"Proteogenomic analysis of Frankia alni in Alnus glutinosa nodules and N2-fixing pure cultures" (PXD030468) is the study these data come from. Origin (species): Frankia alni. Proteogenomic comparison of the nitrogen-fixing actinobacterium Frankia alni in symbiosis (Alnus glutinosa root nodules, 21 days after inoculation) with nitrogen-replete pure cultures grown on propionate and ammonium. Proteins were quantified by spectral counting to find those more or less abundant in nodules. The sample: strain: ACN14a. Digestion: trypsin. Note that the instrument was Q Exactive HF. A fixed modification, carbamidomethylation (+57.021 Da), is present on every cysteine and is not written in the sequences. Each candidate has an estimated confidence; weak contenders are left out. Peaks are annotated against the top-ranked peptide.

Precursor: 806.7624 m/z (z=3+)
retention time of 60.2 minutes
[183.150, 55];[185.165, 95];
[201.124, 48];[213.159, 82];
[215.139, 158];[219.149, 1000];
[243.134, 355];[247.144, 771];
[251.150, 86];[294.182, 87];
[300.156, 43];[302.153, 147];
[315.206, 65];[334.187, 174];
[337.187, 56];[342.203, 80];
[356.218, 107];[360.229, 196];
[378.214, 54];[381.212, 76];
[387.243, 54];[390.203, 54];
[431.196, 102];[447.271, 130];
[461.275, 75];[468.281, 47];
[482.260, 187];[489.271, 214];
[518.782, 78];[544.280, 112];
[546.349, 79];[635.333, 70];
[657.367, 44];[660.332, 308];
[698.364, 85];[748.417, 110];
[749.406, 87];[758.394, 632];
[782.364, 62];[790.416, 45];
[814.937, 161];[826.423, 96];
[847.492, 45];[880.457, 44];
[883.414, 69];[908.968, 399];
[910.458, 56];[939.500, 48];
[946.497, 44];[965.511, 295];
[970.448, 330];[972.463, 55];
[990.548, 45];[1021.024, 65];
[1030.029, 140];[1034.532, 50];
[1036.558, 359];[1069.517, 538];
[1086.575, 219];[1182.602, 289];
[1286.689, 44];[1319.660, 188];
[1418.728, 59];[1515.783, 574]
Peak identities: {"294.182": "y(2)", "381.212": "y(3)", "482.260": "y(4)", "782.364": "y(7)", "883.414": "y(8)", "970.448": "y(9)", "1069.517": "y(10)", "1182.602": "y(11)", "1319.660": "y(12)", "660.332": "y(12)^2", "1418.728": "y(13)", "1515.783": "y(14)", "758.394": "y(14)^2", "814.937": "y(15)^2", "880.457": "y(16)^2", "908.968": "y(17)^2", "965.511": "y(18)^2", "1030.029": "y(19)^2", "1086.575": "y(20)^2", "247.144": "b(2)", "360.229": "b(3)", "489.271": "b(4)", "790.416": "b(7)", "1021.024": "y(19)-H2O^2", "219.149": "a(2)", "461.275": "a(4)", "185.165": "internal VL-CO", "213.159": "internal VL", "215.139": "internal LE-CO", "243.134": "internal LE", "251.150": "internal HI", "300.156": "internal ELG", "302.153": "internal LGM", "334.187": "internal PVH", "342.203": "internal VLE", "356.218": "internal LEL", "431.196": "internal ELGM", "447.271": "internal IPVH"}
Putative peptide: FVLELGMIPVHIVSTNADTSFK, probability 0.99
PTMs: none | Molecular formula: C111H176N26O32S | Theoretical neutral mass: 2417.2665 Da | Error: -0.5 ppm | Intensity explained: 82% | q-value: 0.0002 | Species: Frankia alni